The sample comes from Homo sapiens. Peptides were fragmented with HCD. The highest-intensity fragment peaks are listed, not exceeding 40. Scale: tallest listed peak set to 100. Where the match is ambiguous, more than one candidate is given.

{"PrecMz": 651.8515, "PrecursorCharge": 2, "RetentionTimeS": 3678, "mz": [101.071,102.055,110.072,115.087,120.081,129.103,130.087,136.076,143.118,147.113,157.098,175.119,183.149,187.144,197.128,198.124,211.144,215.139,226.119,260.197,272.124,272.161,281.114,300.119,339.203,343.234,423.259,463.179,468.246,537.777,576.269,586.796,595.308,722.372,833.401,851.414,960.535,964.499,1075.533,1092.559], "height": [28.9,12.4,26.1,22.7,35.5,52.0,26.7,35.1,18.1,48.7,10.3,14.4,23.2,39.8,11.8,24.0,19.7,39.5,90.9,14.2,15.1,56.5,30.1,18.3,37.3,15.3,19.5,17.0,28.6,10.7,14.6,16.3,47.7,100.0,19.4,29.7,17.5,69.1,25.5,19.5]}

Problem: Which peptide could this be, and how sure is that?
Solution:
- IPQLEPSDYLK: very strong

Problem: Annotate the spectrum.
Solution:
- immonium Q, 101.071
- immonium E, 102.055
- y1-H2O, 129.103
- y1-NH3, 130.087
- immonium Y, 136.076
- y1, 147.113
- a2, 183.149
- internal PQ-CO, 198.124
- b2, 211.144
- internal PQ, 226.119
- y2, 260.197
- internal PSD, 300.119
- b3, 339.203
- y3, 423.259
- internal PSDY, 463.179
- internal PQLE, 468.246
- y9-H2O++, 537.777
- internal PSDYL, 576.269
- y10-NH3++, 586.796
- y10++, 595.308
- y6, 722.372
- y7-H2O, 833.401
- y7, 851.414
- y8, 964.499
- y9-NH3, 1075.533
- y9, 1092.559

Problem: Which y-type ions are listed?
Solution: y1, y2, y3, y6, y7, y8, y9 and y10.

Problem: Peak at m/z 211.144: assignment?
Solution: m/z 211.144 is b2: the first 2 residues (IP), charge 1+.

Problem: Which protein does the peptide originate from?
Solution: Peroxisomal bifunctional enzyme (EHHADH, Q08426), residues 689 to 699.

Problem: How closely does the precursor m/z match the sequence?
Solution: Calc. m/z 651.8506, error +1.3 ppm.